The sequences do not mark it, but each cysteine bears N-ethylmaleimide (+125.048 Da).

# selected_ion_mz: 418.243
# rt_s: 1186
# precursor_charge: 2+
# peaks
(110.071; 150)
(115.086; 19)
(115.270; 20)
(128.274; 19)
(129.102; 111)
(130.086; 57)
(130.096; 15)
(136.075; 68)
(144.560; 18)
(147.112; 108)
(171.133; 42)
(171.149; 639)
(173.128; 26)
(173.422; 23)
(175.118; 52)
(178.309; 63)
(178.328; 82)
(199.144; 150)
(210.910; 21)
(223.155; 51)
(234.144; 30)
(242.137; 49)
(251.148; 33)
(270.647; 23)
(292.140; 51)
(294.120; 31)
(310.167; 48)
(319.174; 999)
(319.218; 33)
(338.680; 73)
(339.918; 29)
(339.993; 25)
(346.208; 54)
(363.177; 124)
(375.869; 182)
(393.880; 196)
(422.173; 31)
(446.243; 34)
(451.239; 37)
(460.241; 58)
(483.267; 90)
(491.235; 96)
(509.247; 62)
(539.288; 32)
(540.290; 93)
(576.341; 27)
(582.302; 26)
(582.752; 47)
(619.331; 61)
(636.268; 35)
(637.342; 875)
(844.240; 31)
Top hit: VVPGHAQK (0.98)
Theoretical neutral mass: 834.4712 Da
Cleavages seen: 5 of 7
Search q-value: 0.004
Measured neutral mass: 834.471 Da
Annotated peaks: y1 147.11; y3 346.21; y4 483.27; y4++ 242.14; y5 540.29; y5++ 270.65; y6 637.34; y6++ 319.17; b2 199.14; y1-H2O 129.10; y1-NH3 130.09; a2 171.15; int PGH 292.14; int PGHA 363.18; int PGHAQ 491.24; imm(H) 110.07

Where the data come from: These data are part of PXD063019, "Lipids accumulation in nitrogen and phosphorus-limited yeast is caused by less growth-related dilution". Species in the dataset: Yarrowia lipolytica and Rhodotorula toruloides. The sample: strain: IFO0880; material: cells; method: label-free data-dependent acquisition, Orbitrap Fusion Lumos. The proteins were cleaved with trypsin. MS2 fragmentation method: HCD.